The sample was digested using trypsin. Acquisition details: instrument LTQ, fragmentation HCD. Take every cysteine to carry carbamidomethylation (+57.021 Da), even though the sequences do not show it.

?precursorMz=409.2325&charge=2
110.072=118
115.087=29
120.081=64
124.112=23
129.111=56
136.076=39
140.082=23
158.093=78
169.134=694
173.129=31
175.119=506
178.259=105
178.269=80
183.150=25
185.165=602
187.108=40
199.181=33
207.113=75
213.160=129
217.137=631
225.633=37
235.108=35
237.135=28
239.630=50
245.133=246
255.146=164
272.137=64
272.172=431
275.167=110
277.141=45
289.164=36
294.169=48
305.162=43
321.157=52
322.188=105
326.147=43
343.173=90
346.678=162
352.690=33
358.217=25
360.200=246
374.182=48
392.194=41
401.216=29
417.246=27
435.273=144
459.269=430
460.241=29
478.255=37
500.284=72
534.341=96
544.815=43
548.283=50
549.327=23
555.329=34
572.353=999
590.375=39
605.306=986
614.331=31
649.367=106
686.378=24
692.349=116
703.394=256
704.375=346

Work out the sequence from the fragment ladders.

Given a precursor m/z of 409.2325 and a charge of 2+, the neutral mass equals 816.450 Da.

Starting from water plus a proton (19.018), the y series reads from the C-terminus:
y1 175.119: +156.101 = R
y2 272.172: +97.053 = P
y3 401.216: +129.044 = E
y4 548.283: +147.067 = F
y5 605.306: +57.023 = G
y6 704.375: +99.069 = V
The last y ion falls 113.08 short of MH+, which corresponds to L/I

IVGFEPR is the matched peptide, and its calculated mass is 816.449 Da. The steps do not tell L from I, so the letters chosen there are not shown by the ladders.

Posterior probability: 99%
Assignments:
* 120.081 = Imm-F
* 158.093 = y1-NH3
* 175.119 = y1
* 185.165 = a2
* 213.160 = b2
* 255.146 = y2-NH3
* 272.172 = y2
* 352.690 = y6++
* 401.216 = y3
* 548.283 = y4
* 605.306 = y5
* 704.375 = y6